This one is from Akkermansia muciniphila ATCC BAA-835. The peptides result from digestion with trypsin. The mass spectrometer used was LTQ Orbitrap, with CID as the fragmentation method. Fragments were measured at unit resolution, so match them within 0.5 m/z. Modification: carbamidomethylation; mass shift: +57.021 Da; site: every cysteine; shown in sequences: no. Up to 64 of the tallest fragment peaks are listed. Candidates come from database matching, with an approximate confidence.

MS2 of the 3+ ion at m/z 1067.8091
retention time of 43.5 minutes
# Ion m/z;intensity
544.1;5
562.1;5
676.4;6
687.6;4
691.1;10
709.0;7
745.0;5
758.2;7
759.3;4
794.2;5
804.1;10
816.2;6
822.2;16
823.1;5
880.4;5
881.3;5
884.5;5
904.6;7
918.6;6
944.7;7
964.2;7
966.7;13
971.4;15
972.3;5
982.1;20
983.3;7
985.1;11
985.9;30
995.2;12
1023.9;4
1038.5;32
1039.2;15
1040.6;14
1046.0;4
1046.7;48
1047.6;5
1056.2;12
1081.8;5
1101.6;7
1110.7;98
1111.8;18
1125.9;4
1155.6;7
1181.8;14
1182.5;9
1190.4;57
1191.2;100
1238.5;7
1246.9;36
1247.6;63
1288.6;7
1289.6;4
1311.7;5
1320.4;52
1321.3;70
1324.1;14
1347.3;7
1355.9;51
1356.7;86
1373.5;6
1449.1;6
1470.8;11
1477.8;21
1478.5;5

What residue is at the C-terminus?
That is arginine (R).

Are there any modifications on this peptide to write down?
Yes. To report: oxidation on M6.

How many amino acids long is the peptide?
Number of residues: 30.

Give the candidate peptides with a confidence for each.
SCGWAM(+15.99)LCGSSTQEAADFAAISHAATLESR
P(correct): 0.99

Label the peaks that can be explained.
y_22^2 (1110.7) | y_23^2 (1190.4) | y_25^2 (1320.4) | y_26^2 (1355.9) | y_24^2 (1246.9) | y_20^2 (1038.5) | y_19-18^2 or y_28^3 (985.9) | y_28^2 (1477.8) | b_8 (982.1) | b_7 (822.2) | b_9 (1039.2) | y_9 (971.4) | y_27^3 (966.7) | y_19^2 (995.2) | b_28^2 (1470.8) | b_6-18 (691.1) | b_7-18 (804.1) | b_6 (709.0) | b_8-18 (964.2) | y_11 (1155.6) | y_6 (676.4) | y_27^2 (1449.1) | y_13 (1373.5) | y_21^2 (1081.8) | b_7 isotope (823.1) | y_17^2 (880.4) | b_5-18 (544.1) | y_14^2 (745.0) | b_5 (562.1) | y_9 isotope (972.3) | y_8 (884.5) | b_19^2 (1023.9)